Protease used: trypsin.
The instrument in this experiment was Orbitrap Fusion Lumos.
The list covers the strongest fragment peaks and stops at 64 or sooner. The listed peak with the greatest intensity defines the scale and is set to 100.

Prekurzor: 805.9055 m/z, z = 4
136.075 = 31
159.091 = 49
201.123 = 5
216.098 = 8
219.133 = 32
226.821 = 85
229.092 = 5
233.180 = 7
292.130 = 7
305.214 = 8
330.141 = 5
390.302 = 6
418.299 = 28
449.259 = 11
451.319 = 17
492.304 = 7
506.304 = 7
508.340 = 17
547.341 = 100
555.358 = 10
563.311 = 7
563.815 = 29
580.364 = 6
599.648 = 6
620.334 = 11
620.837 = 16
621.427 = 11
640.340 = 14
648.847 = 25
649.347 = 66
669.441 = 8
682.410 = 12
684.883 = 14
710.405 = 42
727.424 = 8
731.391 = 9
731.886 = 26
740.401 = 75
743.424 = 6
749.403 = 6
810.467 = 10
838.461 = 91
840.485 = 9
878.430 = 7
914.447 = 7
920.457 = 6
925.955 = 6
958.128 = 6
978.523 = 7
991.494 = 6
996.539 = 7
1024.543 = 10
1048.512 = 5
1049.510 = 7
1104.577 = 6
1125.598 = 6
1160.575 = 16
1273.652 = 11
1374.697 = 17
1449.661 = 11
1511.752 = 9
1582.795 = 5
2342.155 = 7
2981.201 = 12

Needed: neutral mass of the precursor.
3219.593 Da, from (m/z − 1.00728) × 4.

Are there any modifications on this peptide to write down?
Yes (a TMTpro tag on the N-terminus).

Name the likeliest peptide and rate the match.
* (+304.21)-LEYQWTNNIGDAHTIGTRPDNGMLSL (prob. 0.99)

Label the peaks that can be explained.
{"b2+": 547.341, "b4+": 838.461, "Imm-W": 159.091, "b3+": 710.405, "y2+": 219.133, "Imm-Y": 136.075, "b1+": 418.299, "y13+": 1374.697, "y11+": 1160.575, "a3+": 682.410, "y12+": 1273.652, "a4+": 810.467, "b5+": 1024.543, "y14+": 1511.752, "TN internal": 216.098, "intact tag": 305.214, "YQ internal": 292.130, "y18-NH3++": 925.955, "a1+": 390.302, "b6+": 1125.598, "y19++": 991.494, "NN internal": 229.092, "y2-H2O+": 201.123, "TNN internal": 330.141, "y20++": 1048.512, "y15+": 1582.795}